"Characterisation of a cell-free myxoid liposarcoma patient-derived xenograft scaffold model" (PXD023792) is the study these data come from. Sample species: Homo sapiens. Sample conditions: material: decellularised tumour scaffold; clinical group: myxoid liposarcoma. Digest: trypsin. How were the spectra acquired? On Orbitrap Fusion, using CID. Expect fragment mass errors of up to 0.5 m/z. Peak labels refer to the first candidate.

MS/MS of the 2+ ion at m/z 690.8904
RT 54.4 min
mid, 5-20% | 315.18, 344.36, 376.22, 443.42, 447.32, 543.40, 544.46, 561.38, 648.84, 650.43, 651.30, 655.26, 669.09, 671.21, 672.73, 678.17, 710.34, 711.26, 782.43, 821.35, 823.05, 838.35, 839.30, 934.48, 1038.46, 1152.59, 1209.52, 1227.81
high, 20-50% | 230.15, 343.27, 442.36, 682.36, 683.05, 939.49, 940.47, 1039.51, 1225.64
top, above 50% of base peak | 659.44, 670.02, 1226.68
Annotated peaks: a1 at 315.18, b1 at 343.27, y1 at 376.22, b2 at 442.36, y2 at 447.32, b3 at 543.40, b3 13C at 544.46, y3 at 561.38, precursor-H2O++ at 682.36, y4 at 710.34, y5-NH3 at 821.35, y5 at 838.35, b6 at 934.48, y6 at 939.49, y7 at 1038.46
ID: [TMT6plex]-LVTQC[Methylthio]NAK[TMT6plex], 0.99
Mods: a TMT 6/10/11-plex tag on the N-terminus, methylthio (MMTS) blocking on C5 and a TMT 6/10/11-plex tag on K8 | Chemical formula: C53[13C]8H107N13[15N]2O16S2 | Precursor error: -0.6 ppm | Explained intensity: 33% | Bonds covered: 7 of 7 | Protein: Receptor-type tyrosine-protein phosphatase gamma (PTPRG, P23470) | Residues: 1156-1163 | Measured neutral mass: 1379.766 Da